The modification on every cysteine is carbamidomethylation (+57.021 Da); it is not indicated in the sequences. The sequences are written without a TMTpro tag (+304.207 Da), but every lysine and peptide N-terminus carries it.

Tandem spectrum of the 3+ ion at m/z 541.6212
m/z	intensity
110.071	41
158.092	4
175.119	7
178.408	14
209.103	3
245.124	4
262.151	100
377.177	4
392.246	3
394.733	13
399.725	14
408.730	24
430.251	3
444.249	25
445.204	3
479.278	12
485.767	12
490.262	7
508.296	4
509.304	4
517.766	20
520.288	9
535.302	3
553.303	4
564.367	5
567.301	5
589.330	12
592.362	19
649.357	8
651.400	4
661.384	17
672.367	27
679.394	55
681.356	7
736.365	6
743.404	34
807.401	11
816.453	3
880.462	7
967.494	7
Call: SSLSHAM(ox)VIDSR (99%)
PTMs: oxidation on M7
Molecular formula: C61[13C]7H116N18[15N]2O23S
Backbone bonds with an ion: 11 of 11
Protein match: Sorting and assembly machinery component 50 homolog (SAMM50, Q9Y512)
Species: Homo sapiens
Order taken from the database: none
Annotated peaks:
110.071	41	Imm-H
158.092	4	y1-NH3
175.119	7	y1
178.408	14	unknown
209.103	3	HA internal
245.124	4	y2-NH3
262.151	100	y2
377.177	4	y3
392.246	3	b1
394.733	13	unknown
399.725	14	b5-H2O++
408.730	24	b5++
430.251	3	unknown
444.249	25	b6++
445.204	3	unknown
479.278	12	b2
485.767	12	unknown
490.262	7	y4
508.296	4	unknown
509.304	4	unknown
517.766	20	b7++
520.288	9	prec-CH4SO+++
535.302	3	unknown
553.303	4	unknown
564.367	5	a3
567.301	5	b8++
589.330	12	y5
592.362	19	b3
649.357	8	unknown
651.400	4	a4
661.384	17	b4-H2O
672.367	27	y6-CH4SO
679.394	55	b4
681.356	7	b10++
736.365	6	y6
743.404	34	y7-CH4SO
807.401	11	y7
816.453	3	b5
880.462	7	y8-CH4SO
967.494	7	y9-CH4SO

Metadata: Biological source: Homo sapiens. The digesting enzyme was trypsin. The instrument was Orbitrap Fusion Lumos, and the fragmentation method was HCD.